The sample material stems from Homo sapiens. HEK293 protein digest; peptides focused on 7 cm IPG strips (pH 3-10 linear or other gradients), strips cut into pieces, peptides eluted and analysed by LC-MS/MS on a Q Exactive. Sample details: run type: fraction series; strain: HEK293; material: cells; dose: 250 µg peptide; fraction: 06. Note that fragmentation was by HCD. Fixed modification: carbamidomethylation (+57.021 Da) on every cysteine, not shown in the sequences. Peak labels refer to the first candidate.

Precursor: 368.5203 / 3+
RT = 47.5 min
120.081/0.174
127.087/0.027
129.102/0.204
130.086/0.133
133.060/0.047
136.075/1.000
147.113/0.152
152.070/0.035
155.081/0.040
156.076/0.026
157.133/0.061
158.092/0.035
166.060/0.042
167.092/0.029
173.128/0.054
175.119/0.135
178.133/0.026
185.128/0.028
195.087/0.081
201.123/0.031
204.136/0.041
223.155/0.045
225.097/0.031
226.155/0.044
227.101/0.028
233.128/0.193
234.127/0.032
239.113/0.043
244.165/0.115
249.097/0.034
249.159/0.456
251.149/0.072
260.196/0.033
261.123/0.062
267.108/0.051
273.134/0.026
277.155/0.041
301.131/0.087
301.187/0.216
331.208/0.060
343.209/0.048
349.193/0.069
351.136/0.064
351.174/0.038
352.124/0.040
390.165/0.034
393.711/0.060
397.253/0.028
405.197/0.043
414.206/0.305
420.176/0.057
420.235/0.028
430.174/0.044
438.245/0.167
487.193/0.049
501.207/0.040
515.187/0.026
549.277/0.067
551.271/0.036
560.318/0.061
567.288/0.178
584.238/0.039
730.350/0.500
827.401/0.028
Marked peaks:
- 136.075: Imm-Y
- 730.350: y6
- 249.159: a2
- 414.206: y7²⁺
- 301.187: y3
- 129.102: y1-H2O
- 233.128: internal-PY-CO
- 567.288: y5
- 438.245: y4
- 147.113: y1
- 130.086: y1-NH3
- 244.165: y2
- 195.087: internal-HG
- 549.277: y5-H2O
- 261.123: internal-PY
- 267.108: internal-EH
- 487.193: internal-YEHG
- 430.174: internal-YEH
- 226.155: y2-H2O
- 239.113: internal-EH-CO
- 405.197: y7-H2O²⁺
- 277.155: b2
- 155.081: internal-GP
- 390.165: internal-PYE
- 249.097: internal-EH-H2O
- 167.092: internal-HG-CO
- 827.401: y7
- 420.235: y4-H2O
- 127.087: internal-GP-CO
Interpretation: YLPYEHGPK (very strong, 99%)
Modified residues: none
Monoisotopic mass: 1102.5447 Da
Explained intensity: 71%
Observed mass: 1102.539 Da
Residues whose order the peaks leave open: Y1-L2